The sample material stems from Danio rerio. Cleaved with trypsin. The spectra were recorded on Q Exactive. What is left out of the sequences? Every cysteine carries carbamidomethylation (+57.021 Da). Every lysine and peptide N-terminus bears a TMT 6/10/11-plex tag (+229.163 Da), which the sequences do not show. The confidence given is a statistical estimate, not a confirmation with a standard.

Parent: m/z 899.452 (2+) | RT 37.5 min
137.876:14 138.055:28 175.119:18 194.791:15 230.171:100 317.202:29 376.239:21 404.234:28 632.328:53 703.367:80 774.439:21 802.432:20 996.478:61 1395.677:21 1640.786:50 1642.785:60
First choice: SSPMAVPGPMGPMGPR
Confidence in the match: good
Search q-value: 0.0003 | Protein match: Chihuahua (col1a1a, Q6U1J5) | Species: Danio rerio | Order not shown by the fragments: P3-M4, P7-P15
Ion assignments:
ion	m/z
tag ion	230.171
b5	703.367
y10	996.478
b4	632.328
b1	317.202
b2	404.234
a6	774.439
a2	376.239
b6	802.432
y1	175.119